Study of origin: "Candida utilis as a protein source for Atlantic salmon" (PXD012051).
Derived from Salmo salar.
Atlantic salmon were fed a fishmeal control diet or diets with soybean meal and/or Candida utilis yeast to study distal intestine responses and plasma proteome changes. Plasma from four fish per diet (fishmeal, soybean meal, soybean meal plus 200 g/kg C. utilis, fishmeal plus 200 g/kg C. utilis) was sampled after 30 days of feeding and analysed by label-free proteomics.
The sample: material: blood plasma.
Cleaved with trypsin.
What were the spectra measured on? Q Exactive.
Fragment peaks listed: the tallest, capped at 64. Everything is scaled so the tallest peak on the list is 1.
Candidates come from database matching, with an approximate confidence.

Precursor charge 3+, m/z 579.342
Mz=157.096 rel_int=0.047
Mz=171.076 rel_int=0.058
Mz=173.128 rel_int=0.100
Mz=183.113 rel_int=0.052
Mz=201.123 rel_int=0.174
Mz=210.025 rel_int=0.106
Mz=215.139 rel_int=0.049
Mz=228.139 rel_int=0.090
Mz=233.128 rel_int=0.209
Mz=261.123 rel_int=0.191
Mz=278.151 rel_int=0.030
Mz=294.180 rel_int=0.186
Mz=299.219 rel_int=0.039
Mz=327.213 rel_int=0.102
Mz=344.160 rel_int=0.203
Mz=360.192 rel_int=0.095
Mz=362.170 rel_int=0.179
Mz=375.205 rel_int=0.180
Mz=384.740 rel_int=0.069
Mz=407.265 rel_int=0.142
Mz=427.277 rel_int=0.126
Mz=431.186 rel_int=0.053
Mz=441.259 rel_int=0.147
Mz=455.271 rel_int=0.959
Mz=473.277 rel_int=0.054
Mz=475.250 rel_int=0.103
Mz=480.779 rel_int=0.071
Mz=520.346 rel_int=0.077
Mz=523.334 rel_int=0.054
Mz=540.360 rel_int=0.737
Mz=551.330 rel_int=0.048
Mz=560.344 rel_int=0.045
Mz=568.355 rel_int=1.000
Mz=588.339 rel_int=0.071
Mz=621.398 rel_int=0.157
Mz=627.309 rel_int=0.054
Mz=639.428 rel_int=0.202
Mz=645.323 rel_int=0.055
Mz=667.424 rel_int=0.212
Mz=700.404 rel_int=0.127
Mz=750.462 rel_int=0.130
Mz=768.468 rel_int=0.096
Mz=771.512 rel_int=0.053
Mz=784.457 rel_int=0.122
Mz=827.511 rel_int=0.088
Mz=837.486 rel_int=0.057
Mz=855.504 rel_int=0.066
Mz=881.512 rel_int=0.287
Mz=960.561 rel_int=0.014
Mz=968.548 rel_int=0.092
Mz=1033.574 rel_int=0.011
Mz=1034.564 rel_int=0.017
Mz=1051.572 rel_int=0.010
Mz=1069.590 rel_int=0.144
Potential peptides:
1) RGIQIVTSPYTILFK 99%
Formula: C82H134N20O21
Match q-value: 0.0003
Neutral mass: 1735.004 Da
Residues the ladder does not order: R1-I3, F14-K15
Fragment annotation: 173.128 -> internal VT-CO; 183.113 -> internal VT-H2O; 201.123 -> internal VT; 215.139 -> internal TI; 228.139 -> b4²⁺; 233.128 -> internal PY-CO; 261.123 -> internal PY; 294.180 -> y2; 299.219 -> a3; 327.213 -> b3; 344.160 -> internal PYT-H2O; 362.170 -> internal PYT; 384.740 -> b7²⁺; 407.265 -> y3; 427.277 -> a4; 441.259 -> y7²⁺; 455.271 -> b4; 520.346 -> y4; 540.360 -> a5; 551.330 -> b5-NH3; 568.355 -> b5; 588.339 -> internal PYTIL; 621.398 -> y5; 639.428 -> a6; 667.424 -> b6; 750.462 -> b7-H2O; 768.468 -> b7; 784.457 -> y6; 827.511 -> a8; 837.486 -> b8-H2O; 855.504 -> b8; 881.512 -> y7; 968.548 -> y8; 1051.572 -> y9-H2O; 1069.590 -> y9